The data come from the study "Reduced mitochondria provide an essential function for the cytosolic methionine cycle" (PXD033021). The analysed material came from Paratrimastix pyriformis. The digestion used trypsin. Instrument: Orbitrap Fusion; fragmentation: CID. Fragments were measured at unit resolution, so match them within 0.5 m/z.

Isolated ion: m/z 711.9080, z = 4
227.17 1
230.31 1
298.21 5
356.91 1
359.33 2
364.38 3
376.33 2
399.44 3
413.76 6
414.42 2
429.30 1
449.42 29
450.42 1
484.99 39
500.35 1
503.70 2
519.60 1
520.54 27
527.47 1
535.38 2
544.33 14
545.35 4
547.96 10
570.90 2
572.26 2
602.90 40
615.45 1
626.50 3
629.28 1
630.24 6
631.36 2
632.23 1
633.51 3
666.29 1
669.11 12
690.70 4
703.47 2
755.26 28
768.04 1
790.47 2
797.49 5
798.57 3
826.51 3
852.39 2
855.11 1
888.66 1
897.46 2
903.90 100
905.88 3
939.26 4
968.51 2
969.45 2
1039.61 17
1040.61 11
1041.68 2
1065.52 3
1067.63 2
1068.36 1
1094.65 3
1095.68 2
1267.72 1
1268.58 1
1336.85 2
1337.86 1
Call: (+229.16)-EEAAPVAAAPEAPAEAAK(+229.16)PAPAK(+229.16), 0.99
Mods: a TMT 6/10/11-plex tag on the N-terminus, a TMT 6/10/11-plex tag on K18 and a TMT 6/10/11-plex tag on K23 | Calculated monoisotopic mass: 2843.6001 Da | Backbone bonds with an ion: 9 of 22 | From protein: Nucleolar GTP-binding protein 2 (PAPYR_4925, A0ABQ8UL22) | Protein positions: 715-737 | Organism: Paratrimastix pyriformis
Fragment matches: y1 = 376.33, b7++ = 449.42, b8++ = 484.99, y11+++ = 503.70, b9++ = 520.54, y3 = 544.33, y3 isotope = 545.35, y14+++ = 602.90, y15+++ = 626.50, b4 = 630.24, b4 isotope = 631.36, b11++ = 633.51, b12++ = 669.11, y11++ = 755.26, y12++ = 790.47, b6 = 826.51, y14++ = 903.90, y15++ = 939.26, b8 = 968.51, b8 isotope = 969.45, b9 = 1039.61, b9 isotope = 1040.61